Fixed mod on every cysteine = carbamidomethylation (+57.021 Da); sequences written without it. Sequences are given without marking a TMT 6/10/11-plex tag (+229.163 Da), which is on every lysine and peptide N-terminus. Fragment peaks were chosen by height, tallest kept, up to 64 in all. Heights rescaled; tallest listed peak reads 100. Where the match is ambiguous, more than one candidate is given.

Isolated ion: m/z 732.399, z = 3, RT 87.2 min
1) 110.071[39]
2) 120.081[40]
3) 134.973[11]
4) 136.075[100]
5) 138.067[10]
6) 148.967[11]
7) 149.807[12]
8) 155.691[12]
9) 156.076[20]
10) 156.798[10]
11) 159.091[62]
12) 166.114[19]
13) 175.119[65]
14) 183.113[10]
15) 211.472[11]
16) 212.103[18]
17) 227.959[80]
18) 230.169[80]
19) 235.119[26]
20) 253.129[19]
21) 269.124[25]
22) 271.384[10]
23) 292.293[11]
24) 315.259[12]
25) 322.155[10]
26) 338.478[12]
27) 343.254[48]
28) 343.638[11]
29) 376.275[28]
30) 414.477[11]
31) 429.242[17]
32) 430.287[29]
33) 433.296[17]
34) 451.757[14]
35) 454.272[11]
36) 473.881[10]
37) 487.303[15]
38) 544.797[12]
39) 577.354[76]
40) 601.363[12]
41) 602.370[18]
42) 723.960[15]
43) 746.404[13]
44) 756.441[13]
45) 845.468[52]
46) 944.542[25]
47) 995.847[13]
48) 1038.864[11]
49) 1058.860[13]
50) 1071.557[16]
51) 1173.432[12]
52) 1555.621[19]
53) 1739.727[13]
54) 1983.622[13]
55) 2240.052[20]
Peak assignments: imm F = 120.081; imm Y = 136.075; imm W = 159.091; y2++ = 166.114; y1 = 175.119; PN internal = 212.103; intact tag = 230.169; PNG internal = 269.124; a1 = 315.259; b1 = 343.254; b2 = 430.287; y7++ = 451.757; y8++ = 544.797; b3 = 577.354; y6-NH3 = 756.441; b6 = 845.468; b7 = 944.542; y8-NH3 = 1071.557
Top hit: LSFPNGVYWELLSERR
Confidence: secure, 99%
Alternatives: none in contention
Mods: only the fixed ones
Formula: C99[13C]4H156N25[15N]O27
Calculated monoisotopic mass: 2194.1738 Da
Intensity explained: 54%
Backbone bonds with an ion: 9 of 15
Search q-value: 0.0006
Protein match: LD30155p (lost, Q9VN21)
Neutral mass: 2194.175 Da

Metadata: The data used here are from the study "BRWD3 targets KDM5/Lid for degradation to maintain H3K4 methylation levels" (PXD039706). Origin (species): Drosophila melanogaster. Recorded for this sample: material: embryos; time: 18-24 h after egg laying; extract: anti-HA immunoprecipitation; mixed conditions: BRWD3-HA IP and Oregon-R control IP, 3 replicates each. Digestion of the proteins employed trypsin. Tandem mass spectra were obtained on Orbitrap Fusion by means of HCD fragmentation.